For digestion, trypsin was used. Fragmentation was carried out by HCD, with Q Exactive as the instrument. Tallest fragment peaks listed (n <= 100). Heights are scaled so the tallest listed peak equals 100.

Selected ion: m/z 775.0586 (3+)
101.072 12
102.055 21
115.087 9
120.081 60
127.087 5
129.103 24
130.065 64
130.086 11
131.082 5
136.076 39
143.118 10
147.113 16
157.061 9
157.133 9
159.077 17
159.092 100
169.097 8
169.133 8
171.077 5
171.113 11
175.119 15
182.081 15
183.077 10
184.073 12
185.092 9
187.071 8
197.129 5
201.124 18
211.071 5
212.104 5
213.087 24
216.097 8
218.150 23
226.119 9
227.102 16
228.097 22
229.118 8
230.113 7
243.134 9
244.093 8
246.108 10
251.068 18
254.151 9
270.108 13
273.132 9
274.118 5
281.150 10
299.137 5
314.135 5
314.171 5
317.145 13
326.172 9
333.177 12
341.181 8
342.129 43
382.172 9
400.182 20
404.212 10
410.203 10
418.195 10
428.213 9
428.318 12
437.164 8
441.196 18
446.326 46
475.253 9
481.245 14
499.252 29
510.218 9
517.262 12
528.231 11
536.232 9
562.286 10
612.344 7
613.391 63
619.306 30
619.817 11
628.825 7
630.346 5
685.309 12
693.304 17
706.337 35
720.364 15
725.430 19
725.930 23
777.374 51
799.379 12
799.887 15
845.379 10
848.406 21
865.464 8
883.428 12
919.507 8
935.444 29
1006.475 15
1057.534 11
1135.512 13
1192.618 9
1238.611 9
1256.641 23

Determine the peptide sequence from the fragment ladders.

Precursor at m/z 775.0586 and 3+, hence neutral mass 2322.154 Da.

y fragments, read from the C-terminus, starting with one water and one proton (19.018):
y1 147.113: +128.095 = K
y2 218.150: +71.037 = A
y3 333.177: +115.027 = D
y4 404.212: +71.035 = A
y5 475.253: +71.041 = A
y6 562.286: +87.033 = S
y7 619.306: +57.020 = G
y8 706.337: +87.031 = S
y9 777.374: +71.037 = A
y10 848.406: +71.032 = A
y11 935.444: +87.038 = S
y12 1006.475: +71.031 = A
y13 1135.512: +129.037 = E
Beyond the last y ion, up to the whole peptide (MH+): 1187.65 = a gap, left open

b ions: N-terminus first, starting mass one proton (1.007):
b 246.108: +245.101 = a gap that may be M + N (this step gives no order)
b 317.145: +71.037 = A
b 418.195: +101.050 = T
b 517.262: +99.067 = V
b 630.346: +113.084 = L/I

From b 630.346, y 1135.512 and the neutral mass: 558.31 = a gap, left open

These singly charged ions give only part of the sequence: [245.101 Da]ATVL[558.31 Da]EASAASGSAADAK. Read L as L or I.

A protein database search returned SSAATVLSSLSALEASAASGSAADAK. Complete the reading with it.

- SSA: calculated 245.101, observed 245.101
- SSLSAL: calculated 558.301, observed 558.31
Calculated mass 2322.155 Da; observed 2322.154 Da.

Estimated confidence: confident, 99%
Marked peaks: Imm-E = 102.055, y1-H2O = 129.103, y1-NH3 = 130.086, y1 = 147.113, b2-H2O = 157.061, y2-NH3 = 201.124, internal SAA-H2O = 212.104, internal ASG = 216.097, y2 = 218.150, b3-H2O = 228.097, internal SAA = 230.113, b3 = 246.108, y6-NH3^2 = 273.132, b4-H2O = 299.137, internal ALE = 314.171, b4 = 317.145, y3 = 333.177, b5-H2O = 400.182, y4 = 404.212, b5 = 418.195, y5 = 475.253, b6-H2O = 499.252, b6 = 517.262, y6 = 562.286, y7 = 619.306, b7 = 630.346, y8 = 706.337, y9 = 777.374, y10 = 848.406, y11 = 935.444, y12 = 1006.475, y13 = 1135.512